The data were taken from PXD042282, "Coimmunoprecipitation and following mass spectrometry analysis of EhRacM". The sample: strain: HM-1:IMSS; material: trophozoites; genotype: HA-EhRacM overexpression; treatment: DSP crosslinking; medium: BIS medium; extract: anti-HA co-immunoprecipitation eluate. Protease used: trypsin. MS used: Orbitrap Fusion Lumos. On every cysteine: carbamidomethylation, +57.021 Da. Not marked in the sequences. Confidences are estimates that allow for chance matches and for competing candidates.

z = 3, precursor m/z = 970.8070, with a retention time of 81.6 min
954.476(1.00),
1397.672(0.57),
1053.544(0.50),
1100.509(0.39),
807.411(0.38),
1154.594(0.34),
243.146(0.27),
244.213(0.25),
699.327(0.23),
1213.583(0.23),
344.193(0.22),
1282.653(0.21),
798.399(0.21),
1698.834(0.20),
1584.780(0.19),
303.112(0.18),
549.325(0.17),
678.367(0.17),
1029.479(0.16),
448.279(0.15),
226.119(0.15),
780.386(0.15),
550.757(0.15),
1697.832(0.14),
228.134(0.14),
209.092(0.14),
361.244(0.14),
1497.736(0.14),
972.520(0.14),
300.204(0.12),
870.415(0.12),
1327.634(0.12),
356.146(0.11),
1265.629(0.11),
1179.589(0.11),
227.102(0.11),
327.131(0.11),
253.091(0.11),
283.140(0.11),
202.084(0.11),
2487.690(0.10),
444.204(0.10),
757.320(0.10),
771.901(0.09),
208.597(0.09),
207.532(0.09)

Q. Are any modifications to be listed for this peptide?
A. No, none to report.

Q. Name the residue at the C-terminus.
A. Lysine, i.e. K.

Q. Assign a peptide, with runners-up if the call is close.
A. NKTPEEVCAAINSVDQTVFEETSTIK
Match confidence: very high, 99%

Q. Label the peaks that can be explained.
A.
- 202.084: internal NS
- 209.092: internal PE-18
- 226.119: b2-17
- 227.102: internal PE
- 228.134: internal IN
- 243.146: b2
- 303.112: internal CAA
- 344.193: b3
- 356.146: internal PEE
- 361.244: y3
- 448.279: y4
- 549.325: y5
- 550.757: b10^2
- 678.367: y6
- 699.327: b6
- 780.386: b7-18
- 798.399: b7
- 807.411: y7
- 954.476: y8
- 1029.479: b9
- 1053.544: y9
- 1100.509: b10
- 1154.594: y10
- 1213.583: b11
- 1265.629: y11-17
- 1282.653: y11
- 1327.634: b12
- 1397.672: y12
- 1697.832: y15
- 1698.834: y15 M+1

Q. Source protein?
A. Diaphanous protein, putative (EHI_125300, C4M622), residues 817 to 842 (shared; other genes: 1).

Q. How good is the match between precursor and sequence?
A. We calculate m/z 970.8061, so the error is +0.9 ppm.